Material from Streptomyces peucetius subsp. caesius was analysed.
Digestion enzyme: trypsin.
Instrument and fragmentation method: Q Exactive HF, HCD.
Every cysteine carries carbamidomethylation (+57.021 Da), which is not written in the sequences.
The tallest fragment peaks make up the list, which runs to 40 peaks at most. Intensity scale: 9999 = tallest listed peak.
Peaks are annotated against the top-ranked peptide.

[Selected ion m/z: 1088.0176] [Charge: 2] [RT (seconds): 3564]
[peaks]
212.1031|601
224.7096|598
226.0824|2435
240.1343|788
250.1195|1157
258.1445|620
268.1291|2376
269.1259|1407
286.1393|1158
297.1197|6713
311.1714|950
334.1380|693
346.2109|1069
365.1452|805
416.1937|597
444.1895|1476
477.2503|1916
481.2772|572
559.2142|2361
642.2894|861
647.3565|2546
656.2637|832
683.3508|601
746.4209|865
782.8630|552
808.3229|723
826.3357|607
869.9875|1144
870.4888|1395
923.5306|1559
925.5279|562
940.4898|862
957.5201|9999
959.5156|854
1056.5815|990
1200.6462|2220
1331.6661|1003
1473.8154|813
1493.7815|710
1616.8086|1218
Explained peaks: internal-PN = 212.10, b3 = 226.08, y2-17 = 258.14, internal-PST-18 = 268.13, a4 = 269.13, internal-PST = 286.14, b4 = 297.12, internal-VPN = 311.17, internal-AFD = 334.14, y3 = 346.21, a5 = 416.19, b5 = 444.19, y4 = 477.25, internal-PNVGL = 481.28, b6 = 559.21, y6 = 647.36, b7 = 656.26, y7 = 746.42, b9-18 = 826.34, y9-17 = 940.49, y9 = 957.52, y10 = 1056.58, y12 = 1200.65, y13 = 1331.67, y16 = 1616.81
Possible peptides:
- AN[Ammonia-loss]GAFDPSTMGSVPNVGLMAQK - medium, 70%